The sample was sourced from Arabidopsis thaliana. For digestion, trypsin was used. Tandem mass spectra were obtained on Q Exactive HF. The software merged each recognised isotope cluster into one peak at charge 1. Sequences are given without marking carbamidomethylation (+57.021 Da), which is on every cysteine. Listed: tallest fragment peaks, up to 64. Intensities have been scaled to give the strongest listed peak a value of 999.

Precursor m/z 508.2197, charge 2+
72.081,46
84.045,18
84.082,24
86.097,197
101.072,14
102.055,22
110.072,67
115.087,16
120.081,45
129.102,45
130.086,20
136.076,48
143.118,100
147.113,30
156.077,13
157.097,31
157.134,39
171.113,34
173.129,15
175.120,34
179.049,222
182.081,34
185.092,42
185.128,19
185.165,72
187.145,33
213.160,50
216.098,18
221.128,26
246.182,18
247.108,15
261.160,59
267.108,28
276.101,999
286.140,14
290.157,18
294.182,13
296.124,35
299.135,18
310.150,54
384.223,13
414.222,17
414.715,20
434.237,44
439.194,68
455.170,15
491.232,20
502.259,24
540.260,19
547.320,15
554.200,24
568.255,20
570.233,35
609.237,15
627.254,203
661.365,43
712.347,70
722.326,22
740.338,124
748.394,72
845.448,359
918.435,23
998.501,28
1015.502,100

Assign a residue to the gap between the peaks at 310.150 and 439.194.
The observed gap, 129.044, agrees with the residue mass of glutamate (E), 129.043.

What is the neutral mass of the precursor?
With 1.00728 as the proton mass, (m/z − 1.00728) × 2 = 1014.425 Da.

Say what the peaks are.
y1 = 179.05, y2 = 276.10, b3 = 310.15, b4 = 439.19, b5 = 570.23, b6 = 627.25, b7 = 740.34, b7-H2O = 722.33, a7 = 712.35, internal-GI-CO = 143.12, internal-GI = 171.11, internal-HE = 267.11, internal-HEMG = 455.17, imm E-H2O = 84.05, imm L/I = 86.10, imm E = 102.06, imm H = 110.07

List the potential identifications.
TAHEMGIPC [0.99]